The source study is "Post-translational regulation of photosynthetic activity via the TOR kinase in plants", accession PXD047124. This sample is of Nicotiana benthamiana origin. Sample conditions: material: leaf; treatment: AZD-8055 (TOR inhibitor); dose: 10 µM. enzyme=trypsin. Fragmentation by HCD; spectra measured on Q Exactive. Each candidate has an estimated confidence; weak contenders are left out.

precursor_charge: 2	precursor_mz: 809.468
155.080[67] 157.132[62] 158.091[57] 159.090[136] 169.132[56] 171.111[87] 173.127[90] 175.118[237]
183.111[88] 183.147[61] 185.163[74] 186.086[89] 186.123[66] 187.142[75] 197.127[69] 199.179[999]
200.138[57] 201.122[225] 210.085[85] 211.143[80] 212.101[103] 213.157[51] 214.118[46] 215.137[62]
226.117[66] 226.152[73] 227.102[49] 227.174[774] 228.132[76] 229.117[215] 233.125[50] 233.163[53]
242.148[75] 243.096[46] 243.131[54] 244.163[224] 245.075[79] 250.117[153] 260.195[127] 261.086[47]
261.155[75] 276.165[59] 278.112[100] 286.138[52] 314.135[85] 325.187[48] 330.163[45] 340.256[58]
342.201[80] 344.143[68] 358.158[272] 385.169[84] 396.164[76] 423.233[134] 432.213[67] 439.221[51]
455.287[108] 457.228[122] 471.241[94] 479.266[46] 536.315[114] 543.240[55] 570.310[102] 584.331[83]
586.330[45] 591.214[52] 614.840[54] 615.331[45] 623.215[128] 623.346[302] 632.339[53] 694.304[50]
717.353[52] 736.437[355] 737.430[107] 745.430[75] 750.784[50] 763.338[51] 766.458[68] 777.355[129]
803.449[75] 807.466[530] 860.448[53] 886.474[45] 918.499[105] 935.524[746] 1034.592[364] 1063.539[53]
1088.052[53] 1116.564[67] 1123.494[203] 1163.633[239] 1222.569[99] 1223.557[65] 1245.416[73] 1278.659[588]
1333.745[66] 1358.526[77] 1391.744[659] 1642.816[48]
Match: IILDEVQALSLFTR (high, 99%)
Formula: C74H124N18O22 | Calculated mass: 1616.9138 Da | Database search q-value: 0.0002 | Measured neutral mass: 1616.921 Da | Order not shown by the fragments: none
Assigned peaks: 158.091 y1-NH3, 173.127 internal LS-CO, 175.118 y1, 183.111 internal LS-H2O, 199.179 a2, 200.138 internal VQ-CO, 201.122 internal LS, 227.174 b2, 228.132 internal VQ, 229.117 internal LD, 233.163 internal LF-CO, 245.075 internal DE, 261.155 internal LF, 276.165 y2, 340.256 b3, 342.201 internal ILD, 344.143 internal DEV, 358.158 internal LDE, 423.233 y3, 455.287 b4, 457.228 internal LDEV, 471.241 internal ILDE, 536.315 y4, 623.346 y5, 736.437 y6, 807.466 y7, 918.499 y8-NH3, 935.524 y8, 1034.592 y9, 1163.633 y10, 1278.659 y11, 1391.744 y12